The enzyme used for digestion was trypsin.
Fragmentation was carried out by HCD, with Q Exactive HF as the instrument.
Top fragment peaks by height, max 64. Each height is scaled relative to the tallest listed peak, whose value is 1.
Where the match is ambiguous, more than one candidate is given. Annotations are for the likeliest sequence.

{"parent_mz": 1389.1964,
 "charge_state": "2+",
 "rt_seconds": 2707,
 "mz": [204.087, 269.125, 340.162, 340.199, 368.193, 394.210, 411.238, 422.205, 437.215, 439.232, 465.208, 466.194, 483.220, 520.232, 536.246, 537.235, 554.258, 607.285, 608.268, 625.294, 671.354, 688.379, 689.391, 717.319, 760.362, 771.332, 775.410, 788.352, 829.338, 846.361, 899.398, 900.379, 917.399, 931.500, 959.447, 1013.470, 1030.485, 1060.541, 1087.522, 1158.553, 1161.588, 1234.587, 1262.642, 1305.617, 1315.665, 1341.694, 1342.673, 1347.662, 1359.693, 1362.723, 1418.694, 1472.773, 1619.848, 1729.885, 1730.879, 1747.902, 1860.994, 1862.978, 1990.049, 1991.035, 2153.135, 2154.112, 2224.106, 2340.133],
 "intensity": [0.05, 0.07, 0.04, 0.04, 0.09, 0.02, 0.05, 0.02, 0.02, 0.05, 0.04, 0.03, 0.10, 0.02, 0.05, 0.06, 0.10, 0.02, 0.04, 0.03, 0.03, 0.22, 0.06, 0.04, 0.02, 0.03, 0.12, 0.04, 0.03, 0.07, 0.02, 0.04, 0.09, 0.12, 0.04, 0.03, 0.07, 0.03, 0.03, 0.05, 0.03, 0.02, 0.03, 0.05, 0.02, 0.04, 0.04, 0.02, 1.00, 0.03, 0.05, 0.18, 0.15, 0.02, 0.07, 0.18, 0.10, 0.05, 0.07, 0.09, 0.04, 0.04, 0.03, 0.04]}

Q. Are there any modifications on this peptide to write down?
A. None.

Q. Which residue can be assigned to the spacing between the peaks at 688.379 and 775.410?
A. A residue mass of 87.032, that of serine (S), matches the observed gap of 87.031.

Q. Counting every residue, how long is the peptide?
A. 26 residues in total.

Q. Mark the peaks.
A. 269.125 int. PGN, 340.162 b4, 368.193 int. PGNV, 411.238 a5, 422.205 b5-NH3, 439.232 b5, 483.220 int. PGNVD, 536.246 b6-H2O, 537.235 b6-NH3, 554.258 b6, 607.285 b7-H2O, 608.268 b7-NH3, 625.294 b7, 671.354 y6-NH3, 688.379 y6, 760.362 a8, 771.332 b8-NH3, 775.410 y7, 788.352 b8, 899.398 b9-H2O, 900.379 b9-NH3, 917.399 b9, 931.500 y9, 1013.470 b10-NH3, 1030.485 b10, 1060.541 y10, 1158.553 b11, 1161.588 y11, 1262.642 y12, 1305.617 b12, 1341.694 y13-H2O, 1342.673 y13-NH3, 1359.693 y13, 1418.694 b13, 1472.773 y14, 1619.848 y15, 1729.885 y16-H2O, 1730.879 y16-NH3, 1747.902 y16, 1860.994 y17, 1990.049 y18, 2224.106 y20

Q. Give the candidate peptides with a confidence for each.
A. APGNVDAYEIQFIPTTEGVSPPFTAR
Match confidence: 0.99

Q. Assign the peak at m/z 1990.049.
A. The ion observed at m/z 1990.049 is y18. It represents the last 18 residues (EIQFIPTTEGVSPPFTAR), charge 1+.

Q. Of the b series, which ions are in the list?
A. b4, b5, b6, b7, b8, b9, b10, b11, b12 and b13.